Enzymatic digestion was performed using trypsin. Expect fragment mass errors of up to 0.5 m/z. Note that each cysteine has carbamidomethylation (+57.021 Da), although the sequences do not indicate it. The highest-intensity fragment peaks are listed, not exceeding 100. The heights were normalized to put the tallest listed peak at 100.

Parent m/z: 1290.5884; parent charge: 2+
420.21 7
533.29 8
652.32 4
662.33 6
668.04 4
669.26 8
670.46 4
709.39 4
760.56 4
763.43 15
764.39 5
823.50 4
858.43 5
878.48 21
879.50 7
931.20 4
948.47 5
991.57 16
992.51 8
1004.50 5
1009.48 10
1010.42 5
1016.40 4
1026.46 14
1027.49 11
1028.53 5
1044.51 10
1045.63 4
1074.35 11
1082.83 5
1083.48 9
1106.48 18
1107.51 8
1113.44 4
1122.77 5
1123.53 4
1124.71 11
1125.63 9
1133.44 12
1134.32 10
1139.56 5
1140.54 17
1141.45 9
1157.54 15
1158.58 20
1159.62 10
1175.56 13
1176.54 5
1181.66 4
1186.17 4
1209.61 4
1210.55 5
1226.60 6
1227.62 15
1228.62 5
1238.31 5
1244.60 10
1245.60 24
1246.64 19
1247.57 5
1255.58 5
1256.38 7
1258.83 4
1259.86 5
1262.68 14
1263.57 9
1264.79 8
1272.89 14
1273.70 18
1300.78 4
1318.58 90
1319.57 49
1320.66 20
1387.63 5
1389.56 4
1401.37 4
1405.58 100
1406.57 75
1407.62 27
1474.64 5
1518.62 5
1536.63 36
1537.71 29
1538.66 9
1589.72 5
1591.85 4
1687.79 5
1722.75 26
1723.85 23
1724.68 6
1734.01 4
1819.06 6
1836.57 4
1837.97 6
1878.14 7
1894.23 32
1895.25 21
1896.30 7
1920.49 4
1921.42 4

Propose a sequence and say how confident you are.
NSITGTLGNWMSPDDLDTELNMR - high

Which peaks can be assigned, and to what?
  1405.58 y12
  1318.58 y11
  1406.57 y12 13C
  1319.57 y11 13C
  1536.63 y13
  1537.71 y13 13C
  1722.75 y14
  1245.60 b12-NH3
  1723.85 y14 13C
  878.48 y7
  1158.58 b11-NH3
  1246.64 b12-NH3 13C
  1106.48 y9
  991.57 y8
  763.43 y6
  1157.54 b11-H2O
  1026.46 b10-H2O
  1262.68 b12
  1175.56 b11
  1133.44 y20^2
  1124.71 y20-H2O^2
  1044.51 b10
  1244.60 b12-H2O
  1159.62 b11-NH3 13C
  1083.48 y19^2
  1263.57 b12 13C
  533.29 y4
  1107.51 y9 13C
  992.51 y8 13C
  669.26 b7-H2O
  420.21 y3
  879.50 y7 13C
  662.33 y5
  764.39 y6 13C
  1176.54 b11 13C
  1518.62 y13-H2O
  1474.64 b14
  1387.63 y12-H2O
  1589.72 b15
  858.43 b9
  1045.63 b10 13C

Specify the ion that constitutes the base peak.
m/z 1405.58 is identified as y12, representing the last 12 residues (SPDDLDTELNMR), charge 1+.